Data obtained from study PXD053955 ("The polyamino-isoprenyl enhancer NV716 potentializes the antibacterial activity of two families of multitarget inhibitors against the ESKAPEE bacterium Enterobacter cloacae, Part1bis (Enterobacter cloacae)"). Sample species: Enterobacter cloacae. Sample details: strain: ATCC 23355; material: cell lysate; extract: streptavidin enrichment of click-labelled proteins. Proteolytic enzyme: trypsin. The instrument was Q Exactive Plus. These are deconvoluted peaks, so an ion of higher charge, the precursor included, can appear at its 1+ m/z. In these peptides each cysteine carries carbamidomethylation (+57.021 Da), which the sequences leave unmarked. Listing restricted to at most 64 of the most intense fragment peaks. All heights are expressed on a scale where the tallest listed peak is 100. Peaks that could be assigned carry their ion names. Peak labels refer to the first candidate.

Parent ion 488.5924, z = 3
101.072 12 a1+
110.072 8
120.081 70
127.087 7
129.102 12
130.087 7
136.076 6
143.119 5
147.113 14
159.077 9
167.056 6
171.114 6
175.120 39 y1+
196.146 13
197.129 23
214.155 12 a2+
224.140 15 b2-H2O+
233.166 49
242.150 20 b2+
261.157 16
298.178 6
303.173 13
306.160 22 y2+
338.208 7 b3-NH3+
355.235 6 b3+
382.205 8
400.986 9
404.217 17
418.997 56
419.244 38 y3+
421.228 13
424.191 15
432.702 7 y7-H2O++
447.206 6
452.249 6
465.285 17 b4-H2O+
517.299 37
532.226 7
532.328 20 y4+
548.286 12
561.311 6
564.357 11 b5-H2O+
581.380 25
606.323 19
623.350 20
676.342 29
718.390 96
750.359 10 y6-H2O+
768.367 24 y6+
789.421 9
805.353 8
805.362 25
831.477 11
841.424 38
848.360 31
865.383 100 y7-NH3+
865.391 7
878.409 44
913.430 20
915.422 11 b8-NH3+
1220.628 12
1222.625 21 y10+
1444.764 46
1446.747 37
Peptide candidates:
#1 QLIQVNPDILMR with an aluminium ion in place of three protons (+23.958 Da); the site is not settled [90%]
Protein match: Catabolite activator protein (crp, A0A094XFJ0)
Residues: 105-116
Organism: Enterobacter cloacae
Neutral mass: 1462.755 Da